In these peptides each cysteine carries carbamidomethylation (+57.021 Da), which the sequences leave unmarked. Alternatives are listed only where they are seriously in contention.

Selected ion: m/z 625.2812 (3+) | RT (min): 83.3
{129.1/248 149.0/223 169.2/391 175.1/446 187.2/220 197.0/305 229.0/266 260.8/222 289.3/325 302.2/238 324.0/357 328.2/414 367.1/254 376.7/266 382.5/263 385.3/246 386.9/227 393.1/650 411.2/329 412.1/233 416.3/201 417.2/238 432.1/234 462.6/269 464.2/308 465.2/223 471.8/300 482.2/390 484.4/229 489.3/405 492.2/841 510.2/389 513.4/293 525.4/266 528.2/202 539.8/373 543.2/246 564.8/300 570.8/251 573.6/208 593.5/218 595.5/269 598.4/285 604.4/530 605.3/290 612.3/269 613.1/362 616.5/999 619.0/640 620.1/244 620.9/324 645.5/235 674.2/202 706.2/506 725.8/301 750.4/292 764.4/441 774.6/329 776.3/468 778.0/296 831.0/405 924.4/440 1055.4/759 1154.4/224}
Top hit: [Gln->pyro-Glu]-QDPSVIPVMCCDTVNR (confident, 99%)
Modified residues: cyclisation to pyroglutamate on the N-terminus
Formula: C76H124N22O27S3
Precursor mass error: +2.6 ppm
Share of listed intensity explained: 28%
Bond coverage: 11 of 15
Precursor neutral mass: 1872.822 Da
Assignments:
y1: 175.1
y2: 289.3
b3: 324.0
b4: 411.2
y4: 489.3
b5-H2O: 492.2
b5: 510.2
y8++: 528.2
y5: 604.4
y6: 764.4
y13++: 776.3
y7: 924.4
y8: 1055.4
y9: 1154.4

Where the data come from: The sample originates from Methylorubrum extorquens PA1. Proteins were proteolysed with trypsin. The measurements used Orbitrap Fusion as the mass spectrometer and HCD for fragmentation. Fragment tolerance: 0.5 m/z.